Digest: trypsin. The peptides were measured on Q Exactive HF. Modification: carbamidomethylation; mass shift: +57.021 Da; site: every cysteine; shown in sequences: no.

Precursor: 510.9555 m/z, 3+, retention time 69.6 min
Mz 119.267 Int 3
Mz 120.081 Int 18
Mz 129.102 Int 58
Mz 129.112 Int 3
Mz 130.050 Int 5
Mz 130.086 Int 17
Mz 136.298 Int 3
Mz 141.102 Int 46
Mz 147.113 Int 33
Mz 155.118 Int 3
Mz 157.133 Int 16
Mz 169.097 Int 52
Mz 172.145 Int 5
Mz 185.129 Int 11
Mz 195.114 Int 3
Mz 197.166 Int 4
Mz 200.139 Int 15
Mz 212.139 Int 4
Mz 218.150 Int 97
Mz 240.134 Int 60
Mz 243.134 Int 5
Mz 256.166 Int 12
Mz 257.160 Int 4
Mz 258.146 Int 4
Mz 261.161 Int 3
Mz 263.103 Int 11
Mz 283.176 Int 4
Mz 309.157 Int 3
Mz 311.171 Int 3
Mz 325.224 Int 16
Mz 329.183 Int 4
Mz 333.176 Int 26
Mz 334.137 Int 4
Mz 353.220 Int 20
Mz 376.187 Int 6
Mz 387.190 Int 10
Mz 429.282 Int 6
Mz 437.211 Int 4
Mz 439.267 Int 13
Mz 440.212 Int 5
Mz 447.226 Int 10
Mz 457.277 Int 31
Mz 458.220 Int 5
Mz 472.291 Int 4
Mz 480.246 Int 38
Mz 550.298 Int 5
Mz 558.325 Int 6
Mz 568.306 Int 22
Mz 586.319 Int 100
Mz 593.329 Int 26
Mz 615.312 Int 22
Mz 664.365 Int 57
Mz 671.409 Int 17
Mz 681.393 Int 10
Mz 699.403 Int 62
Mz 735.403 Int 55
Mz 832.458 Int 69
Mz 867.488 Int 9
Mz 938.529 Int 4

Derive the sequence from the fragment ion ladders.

The 3+ precursor at m/z 510.9555 corresponds to a neutral mass of 1529.845 Da.

y series | from C-terminus | start H2O + H+ (19.018):
y1 147.113: +128.095 = K
y2 218.150: +71.037 = A
y3 333.176: +115.026 = D
y4 480.246: +147.070 = F
y5 593.329: +113.083 = L/I
y6 664.365: +71.036 = A
y7 735.403: +71.038 = A
y8 832.458: +97.055 = P
The whole peptide (MH+) lies 698.39 above the last y ion, matching a stretch of undetermined residues

b series, read from the N-terminus, beginning at a proton (1.007):
b2 200.139: +199.132 = a mass that would fit A + K
b3 257.160: +57.021 = G
b5 457.277: +200.117 = a mass that would fit L/I + S, or T + V
b6 586.319: +129.042 = E
b7 699.403: +113.084 = L/I
b9 867.488: +168.085 = a mass that would fit A + P
b10 938.529: +71.041 = A

From these steps alone: [199.132 Da]G[200.117 Da]ELPAALFDAK. Read L as L or I.

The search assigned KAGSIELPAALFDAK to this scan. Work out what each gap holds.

The gap of 199.132 is KA, calculated 199.132.
The gap of 200.117 is SI, calculated 200.116.
Its calculated mass is 1529.845 Da, and the precursor gives 1529.845.

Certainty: secure, 99%
Ion assignments:
| m/z | ion |
|---|---|
| 147.113 | y1+ |
| 218.150 | y2+ |
| 333.176 | y3+ |
| 480.246 | y4+ |
| 593.329 | y5+ |
| 664.365 | y6+ |
| 735.403 | y7+ |
| 832.458 | y8+ |
| 200.139 | b2+ |
| 257.160 | b3+ |
| 457.277 | b5+ |
| 586.319 | b6+ |
| 699.403 | b7+ |
| 867.488 | b9+ |
| 938.529 | b10+ |
| 129.102 | y1-H2O+ |
| 130.086 | y1-NH3+ |
| 240.134 | b3-NH3+ |
| 120.081 | b3-H2O++ |
| 439.267 | b5-H2O+ |
| 568.306 | b6-H2O+ |
| 681.393 | b7-H2O+ |
| 172.145 | a2+ |
| 429.282 | a5+ |
| 558.325 | a6+ |
| 671.409 | a7+ |
| 141.102 | int(PA-CO) |
| 157.133 | int(AL-CO) |
| 169.097 | int(PA) |
| 185.129 | int(AL) |
| 243.134 | int(IE) |
| 256.166 | int(AAL) |
| 258.146 | int(GSI) |
| 261.161 | int(LF) |
| 263.103 | int(FD) |
| 329.183 | int(AGSI) |
| 334.137 | int(FDA) |
| 353.220 | int(LPAA) |
| 376.187 | int(LFD) |
| 387.190 | int(GSIE) |
| 447.226 | int(ALFD) |
| 615.312 | int(PAALFD) |